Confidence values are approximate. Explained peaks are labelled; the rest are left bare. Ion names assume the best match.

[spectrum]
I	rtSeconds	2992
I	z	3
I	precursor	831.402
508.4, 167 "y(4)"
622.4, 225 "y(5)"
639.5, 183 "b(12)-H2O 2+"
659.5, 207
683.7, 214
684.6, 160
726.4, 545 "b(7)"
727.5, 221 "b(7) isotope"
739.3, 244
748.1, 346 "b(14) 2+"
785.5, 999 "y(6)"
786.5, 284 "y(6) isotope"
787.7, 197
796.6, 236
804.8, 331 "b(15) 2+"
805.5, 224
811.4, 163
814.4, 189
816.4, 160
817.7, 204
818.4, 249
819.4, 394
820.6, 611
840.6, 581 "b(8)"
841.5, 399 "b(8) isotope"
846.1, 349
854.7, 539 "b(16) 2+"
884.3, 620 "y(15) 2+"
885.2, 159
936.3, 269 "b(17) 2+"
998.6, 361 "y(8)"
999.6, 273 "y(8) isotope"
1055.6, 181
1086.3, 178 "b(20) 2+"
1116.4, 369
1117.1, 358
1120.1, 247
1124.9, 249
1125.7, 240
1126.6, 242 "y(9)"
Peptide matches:
1. LNRGDAVNPDQDAQNVYNSVFR, probability 0.90
PTMs: none
Elemental formula: C105H162N34O37
Cleavages seen: 9 of 21
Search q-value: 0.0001
Protein match: DRBM domain-containing protein (Tb03.28C22.80, Q57WD9)
Organism: Trypanosoma brucei
Order not shown by the fragments: L1-V7, P9-A13, S19-V20, F21-R22

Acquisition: In terms of species, the sample is from Trypanosoma brucei brucei TREU927. The sample: strain: TREU927; material: affinity-purified mitoribosomal small subunit assembly intermediate. The sample was digested using trypsin. The measurements were made on LTQ Orbitrap Elite. MS2 resolution: low (0.5 m/z tolerance).